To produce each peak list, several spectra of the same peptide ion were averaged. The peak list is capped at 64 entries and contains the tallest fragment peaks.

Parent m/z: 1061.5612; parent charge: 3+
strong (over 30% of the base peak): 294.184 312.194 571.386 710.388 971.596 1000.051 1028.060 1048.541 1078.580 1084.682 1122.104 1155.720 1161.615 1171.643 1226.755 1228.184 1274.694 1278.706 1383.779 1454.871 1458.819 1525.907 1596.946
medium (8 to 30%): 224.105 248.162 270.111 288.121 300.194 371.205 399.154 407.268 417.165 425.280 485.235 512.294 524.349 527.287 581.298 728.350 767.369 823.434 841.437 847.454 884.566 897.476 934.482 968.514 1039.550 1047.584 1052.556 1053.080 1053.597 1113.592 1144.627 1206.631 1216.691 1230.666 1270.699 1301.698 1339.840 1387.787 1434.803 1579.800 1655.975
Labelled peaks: 371.205 y3 +HSK, 710.388 y6 +PEL, 847.454 y7 +H, 934.482 y8 +S, 1048.541 y9 +N, 1161.615 y10 +L, 1274.694 y11 +L, 1387.787 y12 +L, 1458.819 y13 +A, 1028.060 y19++, 1078.580 y20++ +T, 1122.104 y21++ +S, 1171.643 y22++ +V, 1228.184 y23++ +I, 1278.706 y24++ +T, 1383.779 y26++ +PI, 288.121 b3 +ESA, 417.165 b4 +E, 728.350 b7 +PIT, 841.437 b8 +I, 1113.592 y21-NH3++, 270.111 b3-H2O, 399.154 b4-H2O, 823.434 b8-H2O, 294.184 PIT-H2O internal, 300.194 IVS internal, 312.194 PIT internal, 425.280 PITI internal, 524.349 PITIV internal
ID: ESAEPITIVSTGPQTNVALLLNSHPELHSK
Confidence: very high
Runners-up: nothing close
Modified residues: none; Elemental formula: C139H228N38O47; Matched intensity: 54%; Order not shown by the fragments: E1-A3, P5-I6, G12-V17, P25-L27, H28-K30

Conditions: The sample under study is from Escherichia coli. Fragmentation used: HCD.